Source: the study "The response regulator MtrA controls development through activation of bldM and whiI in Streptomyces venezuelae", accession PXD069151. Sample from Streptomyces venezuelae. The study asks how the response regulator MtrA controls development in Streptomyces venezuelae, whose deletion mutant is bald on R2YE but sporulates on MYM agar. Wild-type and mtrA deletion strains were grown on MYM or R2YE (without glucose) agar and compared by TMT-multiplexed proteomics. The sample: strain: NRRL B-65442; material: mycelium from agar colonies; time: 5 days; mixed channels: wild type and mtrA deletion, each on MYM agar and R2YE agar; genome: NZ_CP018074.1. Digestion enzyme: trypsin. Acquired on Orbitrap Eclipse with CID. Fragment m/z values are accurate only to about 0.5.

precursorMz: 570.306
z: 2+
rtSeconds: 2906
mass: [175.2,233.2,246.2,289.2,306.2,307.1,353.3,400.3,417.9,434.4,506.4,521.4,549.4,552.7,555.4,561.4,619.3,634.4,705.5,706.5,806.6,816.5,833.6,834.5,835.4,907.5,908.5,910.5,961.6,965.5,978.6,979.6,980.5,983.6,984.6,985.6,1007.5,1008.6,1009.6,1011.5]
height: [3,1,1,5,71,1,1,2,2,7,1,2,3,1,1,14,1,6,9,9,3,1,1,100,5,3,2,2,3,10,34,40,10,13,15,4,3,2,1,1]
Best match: (+304.21)-ESLAEMR
ID confidence: 0.50
Not ruled out: (+304.21)-ESIAEMR (0.50)
Leucine and isoleucine cannot be told apart here.
Observed mass: 1138.597 Da
Assignments (top candidate): 834.5 -> b5+ | 306.2 -> y2+ | 561.4 -> precursor-H2O++ | 965.5 -> b6+ | 705.5 -> b4+ | 706.5 -> y6+ | 434.4 -> b1+ | 634.4 -> b3+ | 835.4 -> b5+ isotope | 289.2 -> y2-NH3+ | 806.6 -> a5+ | 175.2 -> y1+ | 521.4 -> b2+ | 816.5 -> b5-H2O+